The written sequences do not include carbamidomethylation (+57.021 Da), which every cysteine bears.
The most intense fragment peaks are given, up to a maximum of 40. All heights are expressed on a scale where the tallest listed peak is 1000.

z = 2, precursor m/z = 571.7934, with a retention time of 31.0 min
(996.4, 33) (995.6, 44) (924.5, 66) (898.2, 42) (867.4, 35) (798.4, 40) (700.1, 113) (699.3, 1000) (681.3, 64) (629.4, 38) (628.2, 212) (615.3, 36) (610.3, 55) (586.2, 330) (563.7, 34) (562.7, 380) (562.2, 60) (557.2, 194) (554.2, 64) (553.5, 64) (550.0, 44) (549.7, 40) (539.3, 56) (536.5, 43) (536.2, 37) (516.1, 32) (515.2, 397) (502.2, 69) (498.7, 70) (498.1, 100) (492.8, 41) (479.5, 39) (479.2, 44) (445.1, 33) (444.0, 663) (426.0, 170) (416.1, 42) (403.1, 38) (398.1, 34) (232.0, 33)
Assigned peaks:
ion	m/z
y2	232.0
a5	416.1
b5-H2O or y4-H2O	426.0
y4 or b5	444.0
y5-NH3	498.1
y5	515.2
y5 isotope	516.1
b6-H2O	539.3
b6	557.2
parent-H2O++	562.7
y6	586.2
b7-H2O	610.3
b7	628.2
b7 isotope	629.4
y7	699.3
y7 isotope	700.1
y8	798.4
Ranked matches: {"GADTVIAAPDGR": "99%"}
Theoretical neutral mass: 1141.5728 Da
Precursor mass error: -0.4 ppm
Matched intensity: 78%
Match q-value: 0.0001
Residues the ladder does not order: G1-T4, A8-D10, G11-R12

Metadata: The sample originates from Rhizobium cf. leguminosarum. Sample details: material: whole cell lysate; treatment: sulfoquinovose. The proteins had been digested by trypsin. Data were collected with CID fragmentation on LTQ Orbitrap Elite. The fragment scans are low resolution (about ±0.5 m/z).